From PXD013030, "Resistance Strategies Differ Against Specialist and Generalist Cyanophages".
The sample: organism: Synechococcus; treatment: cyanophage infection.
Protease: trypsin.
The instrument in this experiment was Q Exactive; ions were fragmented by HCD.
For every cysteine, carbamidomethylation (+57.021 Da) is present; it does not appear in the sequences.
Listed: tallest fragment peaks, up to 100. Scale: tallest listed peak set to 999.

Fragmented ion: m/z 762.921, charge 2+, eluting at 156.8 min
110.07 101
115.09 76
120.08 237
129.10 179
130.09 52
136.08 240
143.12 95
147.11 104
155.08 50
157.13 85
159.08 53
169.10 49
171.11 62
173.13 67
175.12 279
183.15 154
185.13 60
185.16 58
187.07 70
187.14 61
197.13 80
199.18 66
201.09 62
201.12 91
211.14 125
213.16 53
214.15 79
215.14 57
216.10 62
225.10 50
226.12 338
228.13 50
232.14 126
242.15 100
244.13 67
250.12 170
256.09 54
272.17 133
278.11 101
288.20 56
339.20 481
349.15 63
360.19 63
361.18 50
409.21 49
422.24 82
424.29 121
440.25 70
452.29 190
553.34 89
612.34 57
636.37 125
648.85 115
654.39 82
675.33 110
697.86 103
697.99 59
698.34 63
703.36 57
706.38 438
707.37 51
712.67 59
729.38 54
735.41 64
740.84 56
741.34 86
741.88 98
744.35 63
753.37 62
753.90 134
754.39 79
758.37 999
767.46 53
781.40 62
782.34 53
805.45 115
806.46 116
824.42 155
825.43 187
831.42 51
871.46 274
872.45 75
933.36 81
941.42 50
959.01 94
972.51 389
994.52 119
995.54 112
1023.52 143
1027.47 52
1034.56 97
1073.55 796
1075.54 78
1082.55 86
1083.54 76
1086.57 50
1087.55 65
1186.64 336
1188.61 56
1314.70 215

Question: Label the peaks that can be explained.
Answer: y1 175.12, y2 232.14, y3 361.18, y7 758.37, y8 871.46, y9 972.51, y10 1073.55, y11 1186.64, y12 1314.70, y13^2 706.38, b2 211.14, b3 339.20, b4 452.29, b5 553.34, b6 654.39, b7 767.46, y12-H2O^2 648.85, y13-NH3^2 697.86, b6-H2O 636.37, a2 183.15, a4 424.29, int(EG-CO) 159.08, int(EG) 187.07, int(IT-CO) 187.14, int(IT-H2O) 197.13, int(QI-CO) 214.15, int(IT) 215.14, int(PQ) 226.12, int(QI) 242.15, int(PQIT) 440.25

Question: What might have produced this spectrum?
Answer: LPQITTLPNSVEGR 99%

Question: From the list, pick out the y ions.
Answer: y1, y2, y3, y7, y8, y9, y10, y11, y12 and y13.

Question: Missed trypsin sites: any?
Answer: Missed cleavages: none.

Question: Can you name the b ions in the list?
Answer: b2, b3, b4, b5, b6 and b7.